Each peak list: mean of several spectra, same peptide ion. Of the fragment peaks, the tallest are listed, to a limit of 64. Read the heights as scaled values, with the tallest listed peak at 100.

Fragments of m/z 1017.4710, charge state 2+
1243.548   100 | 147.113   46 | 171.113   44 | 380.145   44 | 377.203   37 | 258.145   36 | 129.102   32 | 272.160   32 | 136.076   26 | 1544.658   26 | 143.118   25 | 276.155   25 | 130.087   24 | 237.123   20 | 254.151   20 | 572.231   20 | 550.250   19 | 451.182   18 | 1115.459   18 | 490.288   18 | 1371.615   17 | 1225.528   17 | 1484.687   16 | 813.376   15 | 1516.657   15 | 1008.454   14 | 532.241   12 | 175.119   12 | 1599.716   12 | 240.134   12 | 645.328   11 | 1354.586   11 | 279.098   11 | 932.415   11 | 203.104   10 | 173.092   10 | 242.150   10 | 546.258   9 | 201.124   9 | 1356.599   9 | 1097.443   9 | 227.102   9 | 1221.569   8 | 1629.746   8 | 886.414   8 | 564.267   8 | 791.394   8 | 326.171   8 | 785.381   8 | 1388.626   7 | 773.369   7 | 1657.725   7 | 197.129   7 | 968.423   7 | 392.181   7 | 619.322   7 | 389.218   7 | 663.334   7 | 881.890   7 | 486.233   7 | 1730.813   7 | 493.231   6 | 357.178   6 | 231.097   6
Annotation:
m/z 129.10: y1-H2O
m/z 130.09: y1-NH3
m/z 136.08: immonium Y
m/z 143.12: a2
m/z 147.11: y1
m/z 171.11: b2
m/z 173.09: int(AT)
m/z 203.10: int(TE-CO)
m/z 227.10: int(PE)
m/z 231.10: int(TE)
m/z 242.15: int(LQ)
m/z 254.15: b3-H2O
m/z 258.15: y2-H2O
m/z 272.16: b3
m/z 276.16: y2
m/z 279.10: int(YD)
m/z 357.18: int(DLQ)
m/z 377.20: y3
m/z 380.15: int(TYD)
m/z 392.18: int(YDL)
m/z 451.18: int(ATYD)
m/z 490.29: y4
m/z 493.23: int(TYDL)
m/z 532.24: b5-H2O
m/z 550.25: b5
m/z 645.33: b6-H2O
m/z 663.33: b6
m/z 791.39: b7
m/z 881.89: y15++
m/z 886.41: y8
m/z 932.42: y16++
m/z 1225.53: y11-H2O
m/z 1243.55: y11
m/z 1354.59: y12-NH3
m/z 1371.62: y12
m/z 1484.69: y13
m/z 1516.66: a14
m/z 1544.66: b14
m/z 1599.72: y14
m/z 1629.75: a15
m/z 1657.73: b15
Matches:
- VATYDLQPEMSSAELTEK + a sodium ion in place of a proton (+21.982 Da) (site open) (0.99)
From protein: 2,3-bisphosphoglycerate-independent phosphoglycerate mutase (gpmI, P37689)
Organism: Escherichia coli

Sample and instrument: Source species: Escherichia coli. The technique used to fragment the peptides was HCD.